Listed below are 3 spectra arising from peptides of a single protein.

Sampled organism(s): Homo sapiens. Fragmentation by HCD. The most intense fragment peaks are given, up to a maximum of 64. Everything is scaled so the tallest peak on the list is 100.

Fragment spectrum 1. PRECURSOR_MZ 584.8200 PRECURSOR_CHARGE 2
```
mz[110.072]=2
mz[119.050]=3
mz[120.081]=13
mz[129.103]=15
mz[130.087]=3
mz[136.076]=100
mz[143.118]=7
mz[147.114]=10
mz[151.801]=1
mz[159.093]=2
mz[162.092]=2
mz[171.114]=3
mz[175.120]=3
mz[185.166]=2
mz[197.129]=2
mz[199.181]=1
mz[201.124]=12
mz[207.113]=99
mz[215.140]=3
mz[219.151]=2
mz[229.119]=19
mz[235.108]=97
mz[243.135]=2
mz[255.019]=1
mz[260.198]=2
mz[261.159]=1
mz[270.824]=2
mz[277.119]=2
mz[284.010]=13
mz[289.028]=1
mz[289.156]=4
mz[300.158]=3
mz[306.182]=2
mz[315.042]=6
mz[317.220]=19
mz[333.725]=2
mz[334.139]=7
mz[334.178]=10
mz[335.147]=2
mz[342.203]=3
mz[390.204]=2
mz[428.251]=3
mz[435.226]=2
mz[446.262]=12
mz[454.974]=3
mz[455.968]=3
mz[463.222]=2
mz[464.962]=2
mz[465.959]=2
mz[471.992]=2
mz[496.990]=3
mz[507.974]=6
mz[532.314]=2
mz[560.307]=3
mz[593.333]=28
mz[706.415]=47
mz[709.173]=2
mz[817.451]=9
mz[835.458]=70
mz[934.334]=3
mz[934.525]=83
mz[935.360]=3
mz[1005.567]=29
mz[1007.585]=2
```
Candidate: YAVELFEGLK
Assignment confidence: 99%
Other candidates: none
Identified fragments:
```
mz[110.072]=2 unassigned
mz[119.050]=3 unassigned
mz[120.081]=13 imm(F)
mz[129.103]=15 y1-H2O
mz[130.087]=3 y1-NH3
mz[136.076]=100 imm(Y)
mz[143.118]=7 int. AV-CO
mz[147.114]=10 y1
mz[151.801]=1 unassigned
mz[159.093]=2 unassigned
mz[162.092]=2 unassigned
mz[171.114]=3 int. AV
mz[175.120]=3 unassigned
mz[185.166]=2 unassigned
mz[197.129]=2 unassigned
mz[199.181]=1 unassigned
mz[201.124]=12 int. VE-CO
mz[207.113]=99 a2
mz[215.140]=3 int. EL-CO
mz[219.151]=2 unassigned
mz[229.119]=19 int. VE
mz[235.108]=97 b2
mz[243.135]=2 int. EL
mz[255.019]=1 unassigned
mz[260.198]=2 y2
mz[261.159]=1 int. LF
mz[270.824]=2 unassigned
mz[277.119]=2 int. FE
mz[284.010]=13 unassigned
mz[289.028]=1 unassigned
mz[289.156]=4 unassigned
mz[300.158]=3 int. AVE
mz[306.182]=2 a3
mz[315.042]=6 unassigned
mz[317.220]=19 y3
mz[333.725]=2 unassigned
mz[334.139]=7 int. FEG
mz[334.178]=10 b3
mz[335.147]=2 unassigned
mz[342.203]=3 int. VEL
mz[390.204]=2 int. ELF
mz[428.251]=3 y4-H2O
mz[435.226]=2 a4
mz[446.262]=12 y4
mz[454.974]=3 unassigned
mz[455.968]=3 unassigned
mz[463.222]=2 b4
mz[464.962]=2 unassigned
mz[465.959]=2 unassigned
mz[471.992]=2 unassigned
mz[496.990]=3 unassigned
mz[507.974]=6 unassigned
mz[532.314]=2 unassigned
mz[560.307]=3 unassigned
mz[593.333]=28 y5
mz[706.415]=47 y6
mz[709.173]=2 unassigned
mz[817.451]=9 y7-H2O
mz[835.458]=70 y7
mz[934.334]=3 unassigned
mz[934.525]=83 y8
mz[935.360]=3 unassigned
mz[1005.567]=29 y9
mz[1007.585]=2 unassigned
```

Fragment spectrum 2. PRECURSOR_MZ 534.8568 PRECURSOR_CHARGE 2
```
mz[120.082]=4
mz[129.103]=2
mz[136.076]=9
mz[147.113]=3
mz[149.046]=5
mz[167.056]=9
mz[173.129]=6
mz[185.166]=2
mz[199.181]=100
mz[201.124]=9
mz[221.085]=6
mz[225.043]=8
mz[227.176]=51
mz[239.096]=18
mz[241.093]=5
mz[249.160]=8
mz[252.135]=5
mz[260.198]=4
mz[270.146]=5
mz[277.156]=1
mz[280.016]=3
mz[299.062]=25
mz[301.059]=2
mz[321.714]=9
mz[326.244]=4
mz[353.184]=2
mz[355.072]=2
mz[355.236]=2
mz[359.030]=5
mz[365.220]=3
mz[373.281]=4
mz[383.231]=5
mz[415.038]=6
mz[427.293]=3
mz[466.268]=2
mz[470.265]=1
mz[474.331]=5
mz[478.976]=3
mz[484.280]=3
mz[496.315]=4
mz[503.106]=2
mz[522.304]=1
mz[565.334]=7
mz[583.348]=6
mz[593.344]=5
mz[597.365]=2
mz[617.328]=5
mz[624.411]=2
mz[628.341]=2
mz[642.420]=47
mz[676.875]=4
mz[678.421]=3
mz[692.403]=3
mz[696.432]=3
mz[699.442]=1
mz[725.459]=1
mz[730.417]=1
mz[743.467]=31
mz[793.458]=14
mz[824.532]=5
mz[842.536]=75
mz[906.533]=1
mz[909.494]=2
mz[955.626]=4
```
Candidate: LIVTPATILK
Assignment confidence: 99%
Other candidates: none
Identified fragments:
```
mz[120.082]=4 unassigned
mz[129.103]=2 y1-H2O
mz[136.076]=9 unassigned
mz[147.113]=3 y1
mz[149.046]=5 unassigned
mz[167.056]=9 unassigned
mz[173.129]=6 int. VT-CO
mz[185.166]=2 unassigned
mz[199.181]=100 a2
mz[201.124]=9 int. VT
mz[221.085]=6 unassigned
mz[225.043]=8 unassigned
mz[227.176]=51 b2
mz[239.096]=18 unassigned
mz[241.093]=5 unassigned
mz[249.160]=8 unassigned
mz[252.135]=5 int. TPA-H2O
mz[260.198]=4 y2
mz[270.146]=5 int. TPA
mz[277.156]=1 unassigned
mz[280.016]=3 unassigned
mz[299.062]=25 unassigned
mz[301.059]=2 unassigned
mz[321.714]=9 y6 2+
mz[326.244]=4 b3
mz[353.184]=2 unassigned
mz[355.072]=2 unassigned
mz[355.236]=2 unassigned
mz[359.030]=5 unassigned
mz[365.220]=3 unassigned
mz[373.281]=4 y3
mz[383.231]=5 int. PATI
mz[415.038]=6 unassigned
mz[427.293]=3 b4
mz[466.268]=2 unassigned
mz[470.265]=1 unassigned
mz[474.331]=5 y4
mz[478.976]=3 unassigned
mz[484.280]=3 unassigned
mz[496.315]=4 int. PATIL
mz[503.106]=2 unassigned
mz[522.304]=1 unassigned
mz[565.334]=7 unassigned
mz[583.348]=6 unassigned
mz[593.344]=5 unassigned
mz[597.365]=2 unassigned
mz[617.328]=5 unassigned
mz[624.411]=2 y6-H2O
mz[628.341]=2 unassigned
mz[642.420]=47 y6
mz[676.875]=4 unassigned
mz[678.421]=3 b7-H2O
mz[692.403]=3 unassigned
mz[696.432]=3 b7
mz[699.442]=1 unassigned
mz[725.459]=1 y7-H2O
mz[730.417]=1 unassigned
mz[743.467]=31 y7
mz[793.458]=14 unassigned
mz[824.532]=5 y8-H2O
mz[842.536]=75 y8
mz[906.533]=1 unassigned
mz[909.494]=2 unassigned
mz[955.626]=4 y9
```

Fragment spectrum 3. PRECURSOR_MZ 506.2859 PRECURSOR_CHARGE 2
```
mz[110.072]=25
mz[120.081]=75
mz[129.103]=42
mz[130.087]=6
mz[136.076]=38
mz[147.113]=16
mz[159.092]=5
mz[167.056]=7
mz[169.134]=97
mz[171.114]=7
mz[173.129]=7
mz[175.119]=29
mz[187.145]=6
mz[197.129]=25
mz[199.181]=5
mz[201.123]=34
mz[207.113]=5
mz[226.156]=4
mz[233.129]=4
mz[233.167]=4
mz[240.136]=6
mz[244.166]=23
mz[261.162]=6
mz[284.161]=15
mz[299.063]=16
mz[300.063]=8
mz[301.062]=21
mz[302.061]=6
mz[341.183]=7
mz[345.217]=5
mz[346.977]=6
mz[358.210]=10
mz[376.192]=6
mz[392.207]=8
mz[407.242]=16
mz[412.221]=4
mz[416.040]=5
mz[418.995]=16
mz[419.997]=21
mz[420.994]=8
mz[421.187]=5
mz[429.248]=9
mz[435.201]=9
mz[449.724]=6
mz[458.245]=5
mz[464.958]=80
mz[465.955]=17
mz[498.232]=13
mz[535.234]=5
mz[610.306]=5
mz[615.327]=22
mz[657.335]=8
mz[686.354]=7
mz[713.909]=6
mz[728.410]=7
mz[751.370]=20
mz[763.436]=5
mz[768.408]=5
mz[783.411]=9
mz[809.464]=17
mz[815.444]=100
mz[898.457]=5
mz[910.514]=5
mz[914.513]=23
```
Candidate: PVSLWANPK
Assignment confidence: 99%
Other candidates: none
Identified fragments:
```
mz[110.072]=25 unassigned
mz[120.081]=75 unassigned
mz[129.103]=42 y1-H2O
mz[130.087]=6 y1-NH3
mz[136.076]=38 unassigned
mz[147.113]=16 y1
mz[159.092]=5 imm(W)
mz[167.056]=7 unassigned
mz[169.134]=97 a2
mz[171.114]=7 unassigned
mz[173.129]=7 unassigned
mz[175.119]=29 unassigned
mz[187.145]=6 unassigned
mz[197.129]=25 b2
mz[199.181]=5 unassigned
mz[201.123]=34 unassigned
mz[207.113]=5 unassigned
mz[226.156]=4 y2-H2O
mz[233.129]=4 unassigned
mz[233.167]=4 unassigned
mz[240.136]=6 unassigned
mz[244.166]=23 y2
mz[261.162]=6 unassigned
mz[284.161]=15 b3
mz[299.063]=16 unassigned
mz[300.063]=8 unassigned
mz[301.062]=21 unassigned
mz[302.061]=6 unassigned
mz[341.183]=7 y3-NH3
mz[345.217]=5 unassigned
mz[346.977]=6 unassigned
mz[358.210]=10 y3
mz[376.192]=6 unassigned
mz[392.207]=8 unassigned
mz[407.242]=16 unassigned
mz[412.221]=4 y4-NH3
mz[416.040]=5 unassigned
mz[418.995]=16 unassigned
mz[419.997]=21 unassigned
mz[420.994]=8 unassigned
mz[421.187]=5 unassigned
mz[429.248]=9 y4
mz[435.201]=9 unassigned
mz[449.724]=6 unassigned
mz[458.245]=5 int. SLWA
mz[464.958]=80 unassigned
mz[465.955]=17 unassigned
mz[498.232]=13 unassigned
mz[535.234]=5 unassigned
mz[610.306]=5 unassigned
mz[615.327]=22 y5
mz[657.335]=8 unassigned
mz[686.354]=7 unassigned
mz[713.909]=6 unassigned
mz[728.410]=7 y6
mz[751.370]=20 unassigned
mz[763.436]=5 unassigned
mz[768.408]=5 b7
mz[783.411]=9 unassigned
mz[809.464]=17 unassigned
mz[815.444]=100 y7
mz[898.457]=5 unassigned
mz[910.514]=5 unassigned
mz[914.513]=23 y8
```

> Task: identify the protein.
Branched-chain-amino-acid aminotransferase, cytosolic (BCAT1, P54687).

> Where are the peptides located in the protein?
LIVTPATILK (30-39), YAVELFEGLK (90-99), PVSLWANPK (201-209).

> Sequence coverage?
The protein has 386 residues and they cover 29 of them (8%).